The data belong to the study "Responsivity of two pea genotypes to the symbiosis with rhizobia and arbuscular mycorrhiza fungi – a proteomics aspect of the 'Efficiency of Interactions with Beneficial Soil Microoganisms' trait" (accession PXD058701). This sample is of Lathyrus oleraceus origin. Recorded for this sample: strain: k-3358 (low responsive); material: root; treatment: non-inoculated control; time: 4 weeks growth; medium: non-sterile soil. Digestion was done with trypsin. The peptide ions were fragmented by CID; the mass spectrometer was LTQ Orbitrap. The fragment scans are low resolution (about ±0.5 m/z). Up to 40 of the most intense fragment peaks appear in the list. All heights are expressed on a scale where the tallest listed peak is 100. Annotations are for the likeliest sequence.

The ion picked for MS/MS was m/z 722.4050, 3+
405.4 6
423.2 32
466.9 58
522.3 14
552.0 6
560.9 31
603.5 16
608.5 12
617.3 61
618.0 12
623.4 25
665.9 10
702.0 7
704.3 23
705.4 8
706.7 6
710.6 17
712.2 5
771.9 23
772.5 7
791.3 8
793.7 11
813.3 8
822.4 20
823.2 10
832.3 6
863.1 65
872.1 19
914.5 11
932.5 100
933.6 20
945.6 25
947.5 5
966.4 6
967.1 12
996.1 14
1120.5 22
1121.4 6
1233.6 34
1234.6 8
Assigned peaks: 423.2 = y3, 522.3 = y4, 623.4 = y5, 932.5 = y8, 466.9 = y8^2+, 947.5 = y17^2+, 704.3 = b7, 791.3 = b8, 1120.5 = b11, 560.9 = b11^2+, 1233.6 = b12, 617.3 = b12^2+, 665.9 = b13^2+, 822.4 = b16^2+, 872.1 = b17^2+, 945.6 = b18^2+, 996.1 = b19^2+, 405.4 = y3-18, 914.5 = y8-18, 552.0 = b11-18^2+, 813.3 = b16-18^2+, 863.1 = b17-18^2+, 608.5 = b12-18^2+ or y16^3+, 771.9 = b15^2+ or y14-18^2+, 933.6 = y8 13C, 1121.4 = b11 13C, 1234.6 = b12 13C
Proposed sequence: SAIADFVSSNKLPLVTVFTR
Match confidence: 0.99
PTMs: none
Theoretical neutral mass: 2164.1892 Da
Precursor mass error: +1.8 ppm
Bonds covered: 11 of 19
Protein's organism: Pisum sativum